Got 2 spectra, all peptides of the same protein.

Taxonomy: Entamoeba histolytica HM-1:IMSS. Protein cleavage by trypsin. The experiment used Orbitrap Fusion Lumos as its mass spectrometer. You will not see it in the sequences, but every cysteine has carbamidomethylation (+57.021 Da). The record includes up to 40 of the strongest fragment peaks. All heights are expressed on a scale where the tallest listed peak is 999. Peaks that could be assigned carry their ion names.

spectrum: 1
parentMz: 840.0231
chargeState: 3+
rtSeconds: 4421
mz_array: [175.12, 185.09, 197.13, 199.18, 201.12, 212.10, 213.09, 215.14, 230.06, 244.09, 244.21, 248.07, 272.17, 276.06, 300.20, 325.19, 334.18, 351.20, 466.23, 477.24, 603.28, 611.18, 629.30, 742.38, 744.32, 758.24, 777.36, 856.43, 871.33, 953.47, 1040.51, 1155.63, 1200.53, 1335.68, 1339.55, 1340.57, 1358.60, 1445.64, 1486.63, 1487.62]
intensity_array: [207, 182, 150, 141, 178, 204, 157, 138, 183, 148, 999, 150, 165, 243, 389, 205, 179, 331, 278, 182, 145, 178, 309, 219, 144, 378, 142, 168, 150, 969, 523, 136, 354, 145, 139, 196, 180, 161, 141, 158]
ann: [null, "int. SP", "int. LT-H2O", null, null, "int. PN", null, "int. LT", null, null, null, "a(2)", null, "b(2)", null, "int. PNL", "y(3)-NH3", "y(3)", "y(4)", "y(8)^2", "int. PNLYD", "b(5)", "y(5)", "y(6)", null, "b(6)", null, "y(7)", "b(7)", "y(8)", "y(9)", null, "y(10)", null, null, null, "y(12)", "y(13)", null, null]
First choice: CDN(+0.98)GYFLTTSGTCSPNLYDGFK, 95%

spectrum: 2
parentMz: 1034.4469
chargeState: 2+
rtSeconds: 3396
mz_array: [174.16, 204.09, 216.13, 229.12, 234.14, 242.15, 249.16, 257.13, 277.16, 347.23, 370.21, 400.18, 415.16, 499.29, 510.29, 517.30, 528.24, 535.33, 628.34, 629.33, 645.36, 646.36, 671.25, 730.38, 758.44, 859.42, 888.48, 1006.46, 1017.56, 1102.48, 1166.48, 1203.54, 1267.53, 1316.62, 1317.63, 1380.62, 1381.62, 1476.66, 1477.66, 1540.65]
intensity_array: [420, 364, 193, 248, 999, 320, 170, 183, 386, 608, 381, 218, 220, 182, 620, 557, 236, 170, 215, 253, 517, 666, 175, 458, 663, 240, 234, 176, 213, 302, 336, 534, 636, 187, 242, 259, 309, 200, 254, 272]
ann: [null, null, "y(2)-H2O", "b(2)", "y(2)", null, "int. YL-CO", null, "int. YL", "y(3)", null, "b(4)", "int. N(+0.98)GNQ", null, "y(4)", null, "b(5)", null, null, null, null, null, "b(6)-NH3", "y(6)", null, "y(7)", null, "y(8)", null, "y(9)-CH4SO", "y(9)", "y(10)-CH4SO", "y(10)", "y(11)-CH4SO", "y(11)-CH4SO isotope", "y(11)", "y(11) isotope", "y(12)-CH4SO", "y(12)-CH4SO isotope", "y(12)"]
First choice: IN(+0.98)GNQCLTCM(+15.99)EGYYLSK, 98%

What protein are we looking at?
EGF-like domain-containing protein (EHI_006980, A0A8U0WPN4).

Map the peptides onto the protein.
INGNQCLTCMEGYYLSK (223-239), CDNGYFLTTSGTCSPNLYDGFK (302-323).

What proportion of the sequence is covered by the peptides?
Sequence coverage: 39/1101 residues, 4%.